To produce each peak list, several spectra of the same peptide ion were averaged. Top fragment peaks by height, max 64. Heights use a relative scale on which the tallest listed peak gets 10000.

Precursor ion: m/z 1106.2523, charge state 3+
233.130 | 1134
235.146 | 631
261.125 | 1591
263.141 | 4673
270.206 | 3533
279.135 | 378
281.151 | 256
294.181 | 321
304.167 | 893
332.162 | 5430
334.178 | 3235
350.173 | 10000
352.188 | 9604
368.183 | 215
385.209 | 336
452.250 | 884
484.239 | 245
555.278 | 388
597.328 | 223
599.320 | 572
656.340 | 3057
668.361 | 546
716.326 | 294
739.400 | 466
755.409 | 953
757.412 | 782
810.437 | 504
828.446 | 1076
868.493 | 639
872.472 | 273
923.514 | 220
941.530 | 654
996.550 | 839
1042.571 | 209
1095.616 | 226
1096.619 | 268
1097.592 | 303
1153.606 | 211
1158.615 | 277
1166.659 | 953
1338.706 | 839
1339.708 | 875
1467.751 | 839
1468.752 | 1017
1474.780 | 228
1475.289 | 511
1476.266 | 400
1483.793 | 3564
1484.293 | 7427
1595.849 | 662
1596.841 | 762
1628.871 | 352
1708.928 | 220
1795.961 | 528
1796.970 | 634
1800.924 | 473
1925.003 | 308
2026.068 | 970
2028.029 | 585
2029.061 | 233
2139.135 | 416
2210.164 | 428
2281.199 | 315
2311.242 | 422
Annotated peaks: {"b4": 385.209, "b8": 757.412, "b9 +A": 828.446, "b10 +I": 941.530, "b11 +T": 1042.571, "b16": 1628.871, "b18 +GD": 1800.924, "b23": 2311.242, "b29^2": 1474.780, "b6-H2O": 555.278, "b7-H2O": 668.361, "b8-H2O": 739.400, "b9-H2O": 810.437, "b10-H2O": 923.514, "b12-H2O": 1153.606, "b22-H2O^2": 1097.592, "b29^2 13C": 1475.289}
ID: AALESTLAAITESLKEGDAVQLVGFGTFKVNH (fairly confident, 90%)
Modified residues: none | Chemical formula: C148H238N38O48 | Intensity explained: 10% | Bonds covered: 9 of 31 | Species: Escherichia coli | Residues the ladder does not order: A1-E4, S5-A8, E12-E16, G17-D18, A19-V23, G24-K29, V30-H32

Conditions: The specimen is from Escherichia coli. Peptides were fragmented with HCD.